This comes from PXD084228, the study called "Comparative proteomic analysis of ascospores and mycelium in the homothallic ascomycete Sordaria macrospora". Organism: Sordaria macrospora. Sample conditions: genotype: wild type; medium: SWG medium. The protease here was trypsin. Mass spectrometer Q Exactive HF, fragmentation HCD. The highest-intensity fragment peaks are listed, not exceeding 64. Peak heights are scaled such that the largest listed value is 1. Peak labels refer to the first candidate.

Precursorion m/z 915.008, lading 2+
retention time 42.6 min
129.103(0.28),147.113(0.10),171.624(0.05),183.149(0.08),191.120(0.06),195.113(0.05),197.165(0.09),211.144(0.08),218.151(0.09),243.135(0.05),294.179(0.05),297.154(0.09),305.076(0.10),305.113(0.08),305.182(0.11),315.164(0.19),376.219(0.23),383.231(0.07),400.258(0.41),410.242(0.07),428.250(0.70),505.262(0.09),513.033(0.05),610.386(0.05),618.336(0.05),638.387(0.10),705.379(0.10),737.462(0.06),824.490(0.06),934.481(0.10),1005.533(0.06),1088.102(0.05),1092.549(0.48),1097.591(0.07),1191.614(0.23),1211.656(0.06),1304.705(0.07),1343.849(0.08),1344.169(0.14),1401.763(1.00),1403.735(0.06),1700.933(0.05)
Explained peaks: y1 (147.113), y2 (218.151), y3 (305.182), y4 (376.219), y5 (505.262), y6 (618.336), y7 (705.379), y9 (934.481), y10 (1005.533), y11 (1092.549), y12 (1191.614), y13 (1304.705), y14 (1401.763), y17 (1700.933), b3 (315.164), b4 (428.250), b6 (638.387), b7 (737.462), b8 (824.490), b12 (1211.656), y1-H2O (129.103), b3-H2O (297.154), b4-H2O (410.242), a4 (400.258), internal LP-CO (183.149), internal LP (211.144), internal EL (243.135)
Top candidate: KGELPIVSATQSLEASAK
How sure: firm, 99%
Modified residues: none; Calculated mass: 1827.9942 Da; Cleavages seen: 15 of 17; From protein: Heat shock protein Hsp88 (SMACR_01721, A0A8S8ZYJ1); Protein positions: 534-551; Organism: Sordaria macrospora; Measured neutral mass: 1828.001 Da